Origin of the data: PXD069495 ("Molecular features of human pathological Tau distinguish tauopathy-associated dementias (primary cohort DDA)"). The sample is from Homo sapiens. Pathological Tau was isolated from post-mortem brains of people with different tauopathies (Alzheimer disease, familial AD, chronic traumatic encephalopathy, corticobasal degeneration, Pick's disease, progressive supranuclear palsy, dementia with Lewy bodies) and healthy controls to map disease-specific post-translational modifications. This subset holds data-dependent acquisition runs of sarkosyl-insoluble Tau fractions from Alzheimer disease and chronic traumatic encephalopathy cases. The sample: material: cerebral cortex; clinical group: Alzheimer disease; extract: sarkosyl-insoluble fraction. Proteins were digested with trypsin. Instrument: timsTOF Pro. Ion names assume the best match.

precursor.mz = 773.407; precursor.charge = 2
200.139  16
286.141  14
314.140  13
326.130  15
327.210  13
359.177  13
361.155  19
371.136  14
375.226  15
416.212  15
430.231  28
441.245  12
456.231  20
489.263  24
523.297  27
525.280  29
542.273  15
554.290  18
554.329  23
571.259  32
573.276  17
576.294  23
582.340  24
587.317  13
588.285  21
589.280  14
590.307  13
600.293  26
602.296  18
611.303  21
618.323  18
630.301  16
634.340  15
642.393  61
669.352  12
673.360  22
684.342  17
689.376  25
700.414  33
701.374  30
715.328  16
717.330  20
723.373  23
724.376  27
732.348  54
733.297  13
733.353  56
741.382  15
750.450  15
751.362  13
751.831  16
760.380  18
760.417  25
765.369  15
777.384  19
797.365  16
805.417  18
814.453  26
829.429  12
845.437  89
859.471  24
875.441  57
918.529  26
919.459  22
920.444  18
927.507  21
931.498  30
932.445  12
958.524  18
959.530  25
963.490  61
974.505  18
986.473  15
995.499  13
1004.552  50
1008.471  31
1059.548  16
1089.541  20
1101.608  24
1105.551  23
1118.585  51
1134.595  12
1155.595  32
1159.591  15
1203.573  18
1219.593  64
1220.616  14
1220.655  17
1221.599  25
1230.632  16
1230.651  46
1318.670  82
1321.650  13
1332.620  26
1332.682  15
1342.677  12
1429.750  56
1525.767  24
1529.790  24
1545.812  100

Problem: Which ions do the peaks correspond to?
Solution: 845.437 -> y7 | 1318.670 -> y11 | 1219.593 -> y10 | 732.348 -> y6 | 571.259 -> b5-NH3 | 1155.595 -> y10-CH4SO | 701.374 -> b6 | 814.453 -> b7 | 600.293 -> y5-H2O | 489.263 -> y4 | 1105.551 -> y9 | 588.285 -> b5 | 361.155 -> internal VNM[Oxidation] | 958.524 -> y8 | 684.342 -> b6-NH3 | 715.328 -> y6-NH3 | 200.139 -> a2 | 375.226 -> y3 | 750.450 -> b7-CH4SO | 441.245 -> b4

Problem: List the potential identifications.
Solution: NIVNM[Oxidation]LINENEVK
Probability: 0.99
Also possible: none found